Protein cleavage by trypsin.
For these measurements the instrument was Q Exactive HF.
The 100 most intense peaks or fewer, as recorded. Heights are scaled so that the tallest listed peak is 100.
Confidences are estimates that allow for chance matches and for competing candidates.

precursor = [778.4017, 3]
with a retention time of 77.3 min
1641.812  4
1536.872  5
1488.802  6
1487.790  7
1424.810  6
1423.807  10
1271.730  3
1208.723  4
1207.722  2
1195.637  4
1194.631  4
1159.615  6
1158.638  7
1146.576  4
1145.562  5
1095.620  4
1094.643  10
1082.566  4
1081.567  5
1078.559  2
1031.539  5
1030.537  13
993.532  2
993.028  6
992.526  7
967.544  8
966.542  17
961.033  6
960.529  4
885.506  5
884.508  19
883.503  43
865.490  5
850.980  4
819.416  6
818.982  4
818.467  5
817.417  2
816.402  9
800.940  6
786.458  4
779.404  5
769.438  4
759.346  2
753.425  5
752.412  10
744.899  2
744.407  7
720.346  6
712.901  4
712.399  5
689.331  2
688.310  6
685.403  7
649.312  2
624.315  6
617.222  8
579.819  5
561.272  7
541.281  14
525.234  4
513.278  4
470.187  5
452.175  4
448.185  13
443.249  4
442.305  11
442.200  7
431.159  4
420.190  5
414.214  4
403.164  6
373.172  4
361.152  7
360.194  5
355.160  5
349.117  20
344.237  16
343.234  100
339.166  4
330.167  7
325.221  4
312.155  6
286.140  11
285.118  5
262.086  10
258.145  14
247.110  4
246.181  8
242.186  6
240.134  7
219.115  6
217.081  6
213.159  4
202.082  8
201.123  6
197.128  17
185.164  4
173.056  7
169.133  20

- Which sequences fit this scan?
  DGISNM(ox)VISEIKM(ox)PTGWVPVK
Confidence: 0.99

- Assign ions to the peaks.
  * 169.133 = int(VP-CO)
* 173.056 = b2
* 185.164 = int(VI-CO)
* 197.128 = int(VP)
* 201.123 = int(IS)
* 202.082 = int(SN)
* 213.159 = int(VI)
* 217.081 = int(SE)
* 219.115 = int(M(ox)V-CO)
* 242.186 = int(IK)
* 246.181 = y2
* 247.110 = int(M(ox)V)
* 258.145 = a3
* 262.086 = int(NM(ox))
* 286.140 = b3
* 312.155 = int(ISE-H2O)
* 325.221 = y3-H2O
* 330.167 = int(ISE)
* 343.234 = y3
* 344.237 = y3 isotope
* 349.117 = int(SNM(ox))
* 355.160 = b4-H2O
* 360.194 = int(M(ox)VI)
* 361.152 = int(NM(ox)V)
* 373.172 = b4
* 403.164 = int(M(ox)PTG)
* 442.305 = y4
* 443.249 = int(ISEI)
* 448.185 = int(SNM(ox)V)
* 470.187 = b5-NH3
* 579.819 = y10++
* 617.222 = b6-NH3
* 685.403 = y6
* 712.399 = y13-CH4SO++
* 712.901 = y13-CH4SO++ isotope
* 744.407 = y13++
* 786.458 = y7
* 800.940 = y14++
* 865.490 = y8-H2O
* 883.503 = y8
* 884.508 = y8 isotope
* 885.506 = y8 2nd isotope
* 966.542 = y9-CH4SO
* 967.544 = y9-CH4SO isotope
* 1030.537 = y9
* 1031.539 = y9 isotope
* 1094.643 = y10-CH4SO
* 1158.638 = y10
* 1207.722 = y11-CH4SO
* 1271.730 = y11
* 1487.790 = y13
* 1488.802 = y13 isotope
* 1536.872 = y14-CH4SO
* 1641.812 = b16-CH4SO

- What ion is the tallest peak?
  The ion y3 accounts for m/z 343.234: the last 3 residues (PVK), charge 1+.

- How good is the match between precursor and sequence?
  The computed m/z is 778.4008; the error is therefore +1.1 ppm.

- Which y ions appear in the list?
  y2, y3, y4, y6, y7, y8, y9, y10, y11, y13 and y14.